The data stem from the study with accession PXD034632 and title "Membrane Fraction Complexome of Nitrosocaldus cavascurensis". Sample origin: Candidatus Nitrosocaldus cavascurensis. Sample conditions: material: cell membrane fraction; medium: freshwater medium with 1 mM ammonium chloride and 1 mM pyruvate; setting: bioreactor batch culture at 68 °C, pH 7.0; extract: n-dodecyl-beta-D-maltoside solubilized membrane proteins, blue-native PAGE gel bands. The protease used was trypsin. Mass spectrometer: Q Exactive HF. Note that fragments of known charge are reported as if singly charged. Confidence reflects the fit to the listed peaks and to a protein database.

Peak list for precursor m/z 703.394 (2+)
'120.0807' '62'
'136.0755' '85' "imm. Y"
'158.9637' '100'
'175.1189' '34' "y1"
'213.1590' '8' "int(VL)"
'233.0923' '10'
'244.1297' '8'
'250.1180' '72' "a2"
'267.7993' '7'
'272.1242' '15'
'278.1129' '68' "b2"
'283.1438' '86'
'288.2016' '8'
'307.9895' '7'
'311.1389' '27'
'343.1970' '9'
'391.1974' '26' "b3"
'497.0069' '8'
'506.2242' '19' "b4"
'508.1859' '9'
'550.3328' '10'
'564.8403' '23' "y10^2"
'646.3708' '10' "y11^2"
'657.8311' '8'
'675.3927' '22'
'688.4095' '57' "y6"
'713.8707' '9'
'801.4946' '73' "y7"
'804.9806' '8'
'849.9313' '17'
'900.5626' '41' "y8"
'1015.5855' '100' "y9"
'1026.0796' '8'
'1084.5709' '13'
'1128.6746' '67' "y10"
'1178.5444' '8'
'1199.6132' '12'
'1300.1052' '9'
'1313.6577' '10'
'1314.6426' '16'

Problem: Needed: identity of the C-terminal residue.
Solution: Arginine, i.e. R.

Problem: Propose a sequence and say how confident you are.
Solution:
1. NYLDVLSNAIKR, probability 0.99

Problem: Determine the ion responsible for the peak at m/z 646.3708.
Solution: You are looking at y11^2 at m/z 646.3708, which corresponds to the last 11 residues (YLDVLSNAIKR), charge 2+.

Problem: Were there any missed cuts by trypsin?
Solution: Yes, 1; the enzyme did not cut after K11.

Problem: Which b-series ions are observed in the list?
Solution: b2, b3 and b4.

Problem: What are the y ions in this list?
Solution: y1, y6, y7, y8, y9, y10 and y11.